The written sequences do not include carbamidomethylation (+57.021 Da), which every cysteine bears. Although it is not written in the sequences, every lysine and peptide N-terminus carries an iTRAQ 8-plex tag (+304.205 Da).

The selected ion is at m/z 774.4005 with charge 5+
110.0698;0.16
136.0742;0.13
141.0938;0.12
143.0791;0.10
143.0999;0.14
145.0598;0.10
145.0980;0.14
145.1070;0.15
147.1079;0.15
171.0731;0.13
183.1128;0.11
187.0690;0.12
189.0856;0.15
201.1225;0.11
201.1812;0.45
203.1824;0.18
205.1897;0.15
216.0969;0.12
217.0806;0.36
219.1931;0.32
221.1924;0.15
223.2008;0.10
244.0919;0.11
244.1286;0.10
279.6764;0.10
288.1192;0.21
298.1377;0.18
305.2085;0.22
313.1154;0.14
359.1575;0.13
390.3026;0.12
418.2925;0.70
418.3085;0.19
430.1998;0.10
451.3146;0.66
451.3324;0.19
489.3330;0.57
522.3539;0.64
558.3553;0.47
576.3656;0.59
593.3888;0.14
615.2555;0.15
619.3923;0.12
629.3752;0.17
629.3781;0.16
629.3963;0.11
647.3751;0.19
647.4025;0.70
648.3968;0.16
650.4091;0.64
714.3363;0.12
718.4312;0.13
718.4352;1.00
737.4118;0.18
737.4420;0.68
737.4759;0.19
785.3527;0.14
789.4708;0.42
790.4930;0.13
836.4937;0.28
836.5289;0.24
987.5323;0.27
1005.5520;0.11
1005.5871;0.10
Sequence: LASAAAN(+0.98)TVTDAAEAVGHAGYEVGADASGVVSGAAK
Probability: 80%
Not ruled out: none
Observed mass: 3866.966 Da
Fragment matches: imm H 110.0698 | imm Y 136.0742 | int AA 143.0791 | int SG 145.0598 | int TV-H2O 183.1128 | int AN(+0.98) 187.0690 | int N(+0.98)T-CO 189.0856 | int TV 201.1225 | int ASG 216.0969 | int N(+0.98)T 217.0806 | int GAD 244.0919 | int SGV 244.1286 | int AN(+0.98)T 288.1192 | intact tag 305.2085 | a1 390.3026 | b1 418.2925 | y1 451.3146 | b2 489.3330 | y2 522.3539 | b3-H2O 558.3553 | b3 576.3656 | y3 593.3888 | b4-H2O 629.3963 | b4 647.4025 | y4 650.4091 | b5 718.4352 | y5 737.4420 | b6 789.4708 | b8-H2O 987.5323 | b8 1005.5520

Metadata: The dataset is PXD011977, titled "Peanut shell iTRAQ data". The sample was prepared from Arachis hypogaea. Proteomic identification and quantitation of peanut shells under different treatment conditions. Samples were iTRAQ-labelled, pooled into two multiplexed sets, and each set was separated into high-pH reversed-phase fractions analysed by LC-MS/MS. Conditions of this sample: run type: fraction series; material: shell; extract: high-pH reversed-phase peptide fraction; itraq channels: mixed treatment conditions. Protease for the digest: trypsin. Note that the instrument was TripleTOF 5600.